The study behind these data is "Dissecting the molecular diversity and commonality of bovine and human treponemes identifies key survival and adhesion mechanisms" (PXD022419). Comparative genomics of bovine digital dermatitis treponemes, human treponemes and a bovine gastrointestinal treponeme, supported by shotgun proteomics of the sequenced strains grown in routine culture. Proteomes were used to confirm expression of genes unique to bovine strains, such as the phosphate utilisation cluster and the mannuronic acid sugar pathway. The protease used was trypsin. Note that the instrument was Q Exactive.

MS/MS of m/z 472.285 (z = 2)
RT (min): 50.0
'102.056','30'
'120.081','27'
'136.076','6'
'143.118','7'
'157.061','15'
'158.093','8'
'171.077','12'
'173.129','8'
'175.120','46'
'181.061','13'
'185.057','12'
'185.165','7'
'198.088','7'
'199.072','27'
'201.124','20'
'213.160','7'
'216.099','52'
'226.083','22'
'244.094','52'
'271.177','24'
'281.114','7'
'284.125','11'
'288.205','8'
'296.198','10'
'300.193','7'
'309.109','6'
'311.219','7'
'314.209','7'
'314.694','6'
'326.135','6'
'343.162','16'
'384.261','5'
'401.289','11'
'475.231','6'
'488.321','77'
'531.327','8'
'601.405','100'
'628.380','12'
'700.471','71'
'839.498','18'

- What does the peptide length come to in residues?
  Its length is 8 residues.

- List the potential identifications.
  {"NEVISLLR": "secure"}

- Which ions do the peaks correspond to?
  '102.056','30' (Imm-E)
'120.081','27' (?)
'136.076','6' (?)
'143.118','7' (?)
'157.061','15' (?)
'158.093','8' (y1-NH3+)
'171.077','12' (?)
'173.129','8' (internal IS-CO)
'175.120','46' (y1+)
'181.061','13' (?)
'185.057','12' (?)
'185.165','7' (internal VI-CO)
'198.088','7' (?)
'199.072','27' (?)
'201.124','20' (internal IS)
'213.160','7' (internal VI)
'216.099','52' (a2+)
'226.083','22' (b2-H2O+)
'244.094','52' (b2+)
'271.177','24' (y2-NH3+)
'281.114','7' (?)
'284.125','11' (?)
'288.205','8' (y2+)
'296.198','10' (internal ISL-H2O)
'300.193','7' (internal VIS)
'309.109','6' (?)
'311.219','7' (?)
'314.209','7' (internal ISL)
'314.694','6' (?)
'326.135','6' (b3-NH3+)
'343.162','16' (b3+)
'384.261','5' (y3-NH3+)
'401.289','11' (y3+)
'475.231','6' (?)
'488.321','77' (y4+)
'531.327','8' (?)
'601.405','100' (y5+)
'628.380','12' (?)
'700.471','71' (y6+)
'839.498','18' (?)

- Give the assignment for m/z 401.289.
  Ion: y3+. m/z: 401.289. Corresponds to the last 3 residues (LLR), charge 1+.

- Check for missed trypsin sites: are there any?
  No.